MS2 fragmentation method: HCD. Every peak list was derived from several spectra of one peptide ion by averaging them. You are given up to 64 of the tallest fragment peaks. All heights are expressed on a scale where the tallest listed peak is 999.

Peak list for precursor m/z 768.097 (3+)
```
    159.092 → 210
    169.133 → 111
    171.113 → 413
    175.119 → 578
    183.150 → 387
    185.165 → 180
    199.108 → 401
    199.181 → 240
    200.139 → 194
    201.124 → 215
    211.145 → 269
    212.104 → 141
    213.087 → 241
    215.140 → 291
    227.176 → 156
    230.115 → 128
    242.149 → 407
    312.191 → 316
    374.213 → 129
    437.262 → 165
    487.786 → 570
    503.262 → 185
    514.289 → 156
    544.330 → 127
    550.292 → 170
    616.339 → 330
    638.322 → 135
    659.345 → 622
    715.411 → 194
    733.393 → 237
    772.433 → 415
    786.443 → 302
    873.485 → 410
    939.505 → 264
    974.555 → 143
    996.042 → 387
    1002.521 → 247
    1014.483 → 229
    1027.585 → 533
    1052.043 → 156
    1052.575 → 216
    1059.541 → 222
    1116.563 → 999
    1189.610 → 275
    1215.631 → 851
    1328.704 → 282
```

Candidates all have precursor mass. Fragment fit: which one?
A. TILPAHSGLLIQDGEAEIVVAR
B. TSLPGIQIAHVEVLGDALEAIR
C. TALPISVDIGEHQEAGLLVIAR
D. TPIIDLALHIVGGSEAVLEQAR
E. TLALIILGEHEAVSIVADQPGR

D; TPIIDLALHIVGGSEAVLEQAR.

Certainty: 98%
Fragment matches:
a2: 171.113
y1: 175.119
PI-28 internal: 183.150
b2: 199.108
II-28 internal: 199.181
PI internal: 211.145
II internal: 227.176
b3: 312.191
y3: 374.213
b9^2: 487.786
y4: 503.262
b10^2: 544.330
y5: 616.339
y6: 715.411
y14^2: 733.393
y7: 786.443
y17-17^2: 873.485
y18^2: 939.505
b9: 974.555
y19^2: 996.042
y9: 1002.521
y20^2: 1052.575
y10: 1059.541
y11: 1116.563
y12: 1215.631
y13: 1328.704